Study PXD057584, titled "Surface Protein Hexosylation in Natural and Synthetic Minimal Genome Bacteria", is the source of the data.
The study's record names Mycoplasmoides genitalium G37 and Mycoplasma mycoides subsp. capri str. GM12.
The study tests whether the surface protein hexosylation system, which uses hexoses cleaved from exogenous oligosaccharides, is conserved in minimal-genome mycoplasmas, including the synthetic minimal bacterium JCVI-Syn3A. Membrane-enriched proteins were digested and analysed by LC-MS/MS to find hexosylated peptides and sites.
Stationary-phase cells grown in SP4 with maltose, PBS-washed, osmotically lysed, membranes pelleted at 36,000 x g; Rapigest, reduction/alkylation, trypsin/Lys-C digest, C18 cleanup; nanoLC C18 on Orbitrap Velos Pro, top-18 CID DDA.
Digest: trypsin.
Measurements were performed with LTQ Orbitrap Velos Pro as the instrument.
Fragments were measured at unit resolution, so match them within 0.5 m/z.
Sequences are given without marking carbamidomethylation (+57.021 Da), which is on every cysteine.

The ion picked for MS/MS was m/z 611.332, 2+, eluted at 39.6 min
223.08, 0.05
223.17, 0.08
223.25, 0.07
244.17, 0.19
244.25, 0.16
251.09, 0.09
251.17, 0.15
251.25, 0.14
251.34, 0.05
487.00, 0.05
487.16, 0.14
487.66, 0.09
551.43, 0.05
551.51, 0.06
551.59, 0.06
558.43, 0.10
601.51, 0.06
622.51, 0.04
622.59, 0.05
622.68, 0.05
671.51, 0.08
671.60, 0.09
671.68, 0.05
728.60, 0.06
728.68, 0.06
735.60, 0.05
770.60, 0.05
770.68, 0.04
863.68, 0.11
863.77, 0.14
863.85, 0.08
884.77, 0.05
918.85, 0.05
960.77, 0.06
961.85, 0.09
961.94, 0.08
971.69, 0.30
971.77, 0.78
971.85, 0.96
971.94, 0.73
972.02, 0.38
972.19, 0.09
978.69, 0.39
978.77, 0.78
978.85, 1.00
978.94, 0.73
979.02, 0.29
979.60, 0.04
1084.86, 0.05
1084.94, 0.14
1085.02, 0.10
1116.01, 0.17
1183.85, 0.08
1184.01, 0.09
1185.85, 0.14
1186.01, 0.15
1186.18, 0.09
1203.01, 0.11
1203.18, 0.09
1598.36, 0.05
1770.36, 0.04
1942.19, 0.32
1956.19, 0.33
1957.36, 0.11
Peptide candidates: {"HISNVALQDPK": "high, 90%"}
Mods: none; Elemental formula: C53H88N16O17; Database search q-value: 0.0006; From protein: Large ribosomal subunit protein uL24 (rplX, Q6MSN6); Order taken from the database: P10-K11
Fragment matches:
223.08, 0.05 (?)
223.17, 0.08 (a2)
223.25, 0.07 (?)
244.17, 0.19 (y2)
244.25, 0.16 (?)
251.09, 0.09 (?)
251.17, 0.15 (b2)
251.25, 0.14 (?)
251.34, 0.05 (?)
487.00, 0.05 (?)
487.16, 0.14 (?)
487.66, 0.09 (y4)
551.43, 0.05 (?)
551.51, 0.06 (b5)
551.59, 0.06 (?)
558.43, 0.10 (?)
601.51, 0.06 (?)
622.51, 0.04 (?)
622.59, 0.05 (b6)
622.68, 0.05 (?)
671.51, 0.08 (?)
671.60, 0.09 (y6)
671.68, 0.05 (?)
728.60, 0.06 (?)
728.68, 0.06 (?)
735.60, 0.05 (b7)
770.60, 0.05 (y7)
770.68, 0.04 (?)
863.68, 0.11 (?)
863.77, 0.14 (b8)
863.85, 0.08 (?)
884.77, 0.05 (y8)
918.85, 0.05 (?)
960.77, 0.06 (b9-H2O)
961.85, 0.09 (b9-NH3)
961.94, 0.08 (?)
971.69, 0.30 (?)
971.77, 0.78 (?)
971.85, 0.96 (y9)
971.94, 0.73 (?)
972.02, 0.38 (?)
972.19, 0.09 (?)
978.69, 0.39 (?)
978.77, 0.78 (?)
978.85, 1.00 (b9)
978.94, 0.73 (?)
979.02, 0.29 (?)
979.60, 0.04 (?)
1084.86, 0.05 (?)
1084.94, 0.14 (y10)
1085.02, 0.10 (?)
1116.01, 0.17 (?)
1183.85, 0.08 (?)
1184.01, 0.09 (?)
1185.85, 0.14 (?)
1186.01, 0.15 (?)
1186.18, 0.09 (?)
1203.01, 0.11 (?)
1203.18, 0.09 (?)
1598.36, 0.05 (?)
1770.36, 0.04 (?)
1942.19, 0.32 (?)
1956.19, 0.33 (?)
1957.36, 0.11 (?)